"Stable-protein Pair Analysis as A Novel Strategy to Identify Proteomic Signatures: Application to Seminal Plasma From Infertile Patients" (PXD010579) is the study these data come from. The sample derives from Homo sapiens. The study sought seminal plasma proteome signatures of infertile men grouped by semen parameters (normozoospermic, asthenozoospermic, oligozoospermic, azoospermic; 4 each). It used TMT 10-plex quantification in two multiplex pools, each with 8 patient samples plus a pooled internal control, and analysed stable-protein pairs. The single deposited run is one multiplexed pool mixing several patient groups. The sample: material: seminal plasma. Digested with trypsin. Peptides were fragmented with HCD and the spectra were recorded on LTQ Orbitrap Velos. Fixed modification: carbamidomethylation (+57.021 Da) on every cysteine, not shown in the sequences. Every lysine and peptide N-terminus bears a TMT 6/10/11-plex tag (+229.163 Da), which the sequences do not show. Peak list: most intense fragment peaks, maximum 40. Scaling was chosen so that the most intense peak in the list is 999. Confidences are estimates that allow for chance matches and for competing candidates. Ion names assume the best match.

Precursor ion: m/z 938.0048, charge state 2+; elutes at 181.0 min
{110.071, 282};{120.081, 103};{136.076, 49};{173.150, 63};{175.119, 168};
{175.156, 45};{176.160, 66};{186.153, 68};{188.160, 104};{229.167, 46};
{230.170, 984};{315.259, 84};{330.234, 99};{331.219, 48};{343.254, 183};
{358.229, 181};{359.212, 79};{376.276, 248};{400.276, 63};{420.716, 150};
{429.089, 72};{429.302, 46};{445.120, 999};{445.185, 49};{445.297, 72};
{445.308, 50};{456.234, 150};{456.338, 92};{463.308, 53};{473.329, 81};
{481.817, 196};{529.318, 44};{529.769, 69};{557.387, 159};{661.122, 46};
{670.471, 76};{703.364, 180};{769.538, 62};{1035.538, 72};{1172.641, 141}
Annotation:
immonium H	110.071
immonium F	120.081
y1	175.119
whole tag	230.170
a1	330.234
b1	358.229
a2	429.302
b7 2+	529.769
b4	703.364
y10	1172.641
Assignment: QVMDHAFLLLSSER (confidence 80%)
Observed mass: 1873.995 Da